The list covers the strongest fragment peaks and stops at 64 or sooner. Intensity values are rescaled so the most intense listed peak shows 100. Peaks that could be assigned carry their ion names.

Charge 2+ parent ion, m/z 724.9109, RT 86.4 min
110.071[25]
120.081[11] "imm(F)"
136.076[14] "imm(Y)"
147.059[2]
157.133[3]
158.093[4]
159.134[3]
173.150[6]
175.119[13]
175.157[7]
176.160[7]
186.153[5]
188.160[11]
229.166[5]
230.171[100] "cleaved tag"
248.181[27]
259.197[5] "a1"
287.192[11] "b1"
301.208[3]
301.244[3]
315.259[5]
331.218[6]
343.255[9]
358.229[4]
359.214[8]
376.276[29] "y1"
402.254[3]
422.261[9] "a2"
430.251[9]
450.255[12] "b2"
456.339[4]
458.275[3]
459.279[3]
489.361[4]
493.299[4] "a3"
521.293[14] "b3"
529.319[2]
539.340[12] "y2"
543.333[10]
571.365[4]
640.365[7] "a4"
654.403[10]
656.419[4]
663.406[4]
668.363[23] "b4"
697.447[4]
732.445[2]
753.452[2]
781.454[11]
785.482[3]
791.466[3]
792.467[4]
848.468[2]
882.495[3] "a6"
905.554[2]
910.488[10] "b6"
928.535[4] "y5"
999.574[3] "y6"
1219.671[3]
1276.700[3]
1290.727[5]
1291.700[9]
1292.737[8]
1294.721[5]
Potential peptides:
- (tmt)-GYAFIEYK(tmt) - 99%
PTMs: a TMT 6/10/11-plex tag on the N-terminus and a TMT 6/10/11-plex tag on K8
Precursor error: -3.1 ppm
Share of listed intensity explained: 49%
Source protein: U11/U12 small nuclear ribonucleoprotein 35 kDa protein (SNRNP35, Q16560)
Protein positions: 93-100
Taxon: Homo sapiens
Precursor neutral mass: 1447.807 Da

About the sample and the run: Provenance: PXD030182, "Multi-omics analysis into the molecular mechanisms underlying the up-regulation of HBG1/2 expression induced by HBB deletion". The biological material was derived from Homo sapiens. Recorded for this sample: strain: HUDEP2; material: cells; mixed conditions: wild type and HBB knockout. The sample was digested using trypsin. Acquisition: HCD on LTQ Orbitrap.